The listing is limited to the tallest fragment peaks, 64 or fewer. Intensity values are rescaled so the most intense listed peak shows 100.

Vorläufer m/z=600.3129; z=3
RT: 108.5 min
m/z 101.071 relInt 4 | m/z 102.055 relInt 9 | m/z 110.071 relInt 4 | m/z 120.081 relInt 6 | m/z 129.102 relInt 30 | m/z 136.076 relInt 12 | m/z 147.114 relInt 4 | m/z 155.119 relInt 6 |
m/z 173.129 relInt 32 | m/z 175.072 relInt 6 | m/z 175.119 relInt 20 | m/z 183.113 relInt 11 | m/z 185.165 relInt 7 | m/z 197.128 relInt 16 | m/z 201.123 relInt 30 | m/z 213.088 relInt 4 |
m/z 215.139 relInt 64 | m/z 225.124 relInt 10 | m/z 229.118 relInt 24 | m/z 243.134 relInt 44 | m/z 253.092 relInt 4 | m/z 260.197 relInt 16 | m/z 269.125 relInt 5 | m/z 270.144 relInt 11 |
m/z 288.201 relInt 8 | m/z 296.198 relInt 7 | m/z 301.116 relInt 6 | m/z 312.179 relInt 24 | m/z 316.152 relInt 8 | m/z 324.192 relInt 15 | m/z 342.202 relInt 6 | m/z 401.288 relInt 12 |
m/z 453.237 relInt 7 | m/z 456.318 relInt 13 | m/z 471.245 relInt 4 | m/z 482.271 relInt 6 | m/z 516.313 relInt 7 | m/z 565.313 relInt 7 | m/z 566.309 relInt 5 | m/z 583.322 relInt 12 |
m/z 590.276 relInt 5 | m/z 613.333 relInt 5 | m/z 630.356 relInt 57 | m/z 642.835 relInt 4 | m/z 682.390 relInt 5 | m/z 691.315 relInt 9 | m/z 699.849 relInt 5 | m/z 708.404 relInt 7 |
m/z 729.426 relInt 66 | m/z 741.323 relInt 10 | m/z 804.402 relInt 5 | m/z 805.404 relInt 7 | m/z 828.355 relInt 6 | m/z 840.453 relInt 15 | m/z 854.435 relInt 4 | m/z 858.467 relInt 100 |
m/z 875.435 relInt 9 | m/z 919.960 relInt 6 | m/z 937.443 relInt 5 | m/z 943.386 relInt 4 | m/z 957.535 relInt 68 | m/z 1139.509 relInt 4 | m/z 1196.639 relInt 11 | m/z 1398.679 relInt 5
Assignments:
110.071  imm(H)
136.076  imm(Y)
173.129  a2
183.113  b2-H2O
201.123  b2
260.197  y2
270.144  b3-H2O
456.318  y4
699.849  y12++
708.404  y6
1196.639  y10
1398.679  y12
Sequences that fit:
1. LSSLDSPDYLHDPVKI (85%)
Calculated monoisotopic mass: 1797.9149 Da | Error: +1.1 ppm | Backbone bonds with an ion: 6 of 15 | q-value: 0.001 | From protein: D-lactate dehydrogenase [cytochrome] 1, mitochondrial (DLD1, P32891) | Neutral mass: 1797.917 Da

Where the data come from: Sample source (organism): Saccharomyces cerevisiae. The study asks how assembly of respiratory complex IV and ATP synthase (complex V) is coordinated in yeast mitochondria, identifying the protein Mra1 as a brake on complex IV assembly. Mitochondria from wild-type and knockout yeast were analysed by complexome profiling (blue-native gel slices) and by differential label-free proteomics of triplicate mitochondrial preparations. Sample details: material: mitochondria. Proteins were subjected to digestion with trypsin. Measured on Orbitrap Exploris 480.